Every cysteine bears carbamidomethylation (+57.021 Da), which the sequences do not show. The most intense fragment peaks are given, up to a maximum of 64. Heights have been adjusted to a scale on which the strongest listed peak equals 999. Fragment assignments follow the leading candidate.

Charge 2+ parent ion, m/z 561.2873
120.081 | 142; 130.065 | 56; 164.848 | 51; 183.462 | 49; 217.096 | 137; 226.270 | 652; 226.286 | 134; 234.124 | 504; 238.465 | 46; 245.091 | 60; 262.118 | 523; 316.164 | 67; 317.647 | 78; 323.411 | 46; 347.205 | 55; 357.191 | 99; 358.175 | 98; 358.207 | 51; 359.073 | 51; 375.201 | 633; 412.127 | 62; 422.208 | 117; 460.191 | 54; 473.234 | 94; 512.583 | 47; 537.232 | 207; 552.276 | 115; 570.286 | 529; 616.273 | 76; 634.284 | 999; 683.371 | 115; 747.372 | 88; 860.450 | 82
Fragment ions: 120.081 (imm(F)) | 234.124 (a2) | 245.091 (b2-NH3) | 262.118 (b2) | 317.647 (y6 2+) | 347.205 (a3) | 357.191 (b3-H2O) | 358.175 (b3-NH3) | 358.207 (y4-CH4SO) | 375.201 (b3) | 422.208 (y4) | 473.234 (y5-CH4SO) | 537.232 (y5) | 552.276 (precursor-H2O 2+) | 570.286 (y6-CH4SO) | 634.284 (y6) | 683.371 (y7-CH4SO) | 747.372 (y7) | 860.450 (y8)
Putative peptide: NFLLPN(+0.98)GM(+15.99)AK - 98%
Mods: deamidation on N6 and oxidation on M8 | Molecular formula: C50H80N12O15S | Mass error: +1.2 ppm | Matched intensity: 75% | Bonds covered: 5 of 9 | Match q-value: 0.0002 | Species: Chlamydomonas reinhardtii | Stretches of unproven order: N1-F2, G7-K10

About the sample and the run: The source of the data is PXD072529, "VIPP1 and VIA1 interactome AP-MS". Organisms in this study: Synechocystis sp. PCC 6803 and Chlamydomonas reinhardtii. Sample details: extract: co-immunoprecipitation eluate, in-gel trypsin digest. The enzyme used for digestion was trypsin. Fragmentation used: HCD.